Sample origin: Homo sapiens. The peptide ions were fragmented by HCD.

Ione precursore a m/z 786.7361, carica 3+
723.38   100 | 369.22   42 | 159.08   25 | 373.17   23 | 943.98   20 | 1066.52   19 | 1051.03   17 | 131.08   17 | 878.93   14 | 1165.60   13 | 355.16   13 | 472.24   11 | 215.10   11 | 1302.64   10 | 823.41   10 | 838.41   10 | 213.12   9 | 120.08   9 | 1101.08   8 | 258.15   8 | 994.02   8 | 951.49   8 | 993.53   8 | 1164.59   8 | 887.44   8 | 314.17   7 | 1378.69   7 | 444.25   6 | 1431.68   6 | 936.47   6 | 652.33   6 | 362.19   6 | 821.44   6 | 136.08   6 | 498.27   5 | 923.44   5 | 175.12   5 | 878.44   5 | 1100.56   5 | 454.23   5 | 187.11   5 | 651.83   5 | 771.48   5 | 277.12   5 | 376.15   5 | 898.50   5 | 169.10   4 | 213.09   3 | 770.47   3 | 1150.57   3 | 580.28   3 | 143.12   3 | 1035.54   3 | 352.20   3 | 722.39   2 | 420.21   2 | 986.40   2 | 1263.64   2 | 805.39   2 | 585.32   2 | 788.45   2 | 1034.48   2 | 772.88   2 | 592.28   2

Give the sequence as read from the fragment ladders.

Precursor record: m/z 786.7361 | charge 3+ | neutral mass 2357.186 Da.

y ions in order from the C-terminus, measured from water plus a proton (19.018):
y1 175.12: +156.10 = R
y3 369.22: +194.10 = tentatively G + H, or P + P, order unknown
y4 498.27: +129.05 = E
y6 723.38: +225.11 = tentatively P + Q, order unknown
y7 838.41: +115.03 = D
y8 951.49: +113.08 = L/I
y9 1066.52: +115.03 = D
y10 1165.60: +99.08 = V
y11 1302.64: +137.04 = H
y12 1431.68: +129.04 = E
Final y -> MH+: 926.51 = an open gap

We read the b series from the N-terminus, starting from a proton (1.007):
b2 159.08: +158.07 = tentatively A + S, or G + T, order unknown
b3 258.15: +99.07 = V
b4 373.17: +115.02 = D
b5 472.24: +99.07 = V
b6 585.32: +113.08 = L/I

Across the two ladders, b 585.32 to the complement of y 1431.68: 342.20 = an open gap

Putting the steps together: <158.07>VDVL<342.20>EHVDLD<225.11>E<194.10>R. This is not a full sequence. Read L as L or I.

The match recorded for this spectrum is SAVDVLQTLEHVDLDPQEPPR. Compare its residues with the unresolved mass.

158.07 Da is SA, whose residues add up to 158.069.
342.20 Da is QTL, whose residues add up to 342.190.
225.11 Da is PQ, whose residues add up to 225.111.
194.10 Da is PP, whose residues add up to 194.106.
The peptide's calculated mass is 2357.186 Da.

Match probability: 99%
Peaks accounted for:
mz,ion
723.38,y6
369.22,y3
159.08,b2
373.17,b4
943.98,y16^2
1066.52,y9
1051.03,y18^2
131.08,a2
878.93,y15-17^2
1165.60,y10
355.16,b4-18
472.24,b5
215.10,internal VD
1302.64,y11
823.41,y14^2
838.41,y7
258.15,b3
951.49,y8
887.44,y15^2
314.17,internal VDV
444.25,a5
1431.68,y12
652.33,y11^2 M+1
362.19,y6^2
498.27,y4
175.12,y1
878.44,y15-18^2
1100.56,y19^2
454.23,b5-18
187.11,internal VD-28
651.83,y11^2
213.09,internal DP
352.20,y3-17
585.32,b6
772.88,y13^2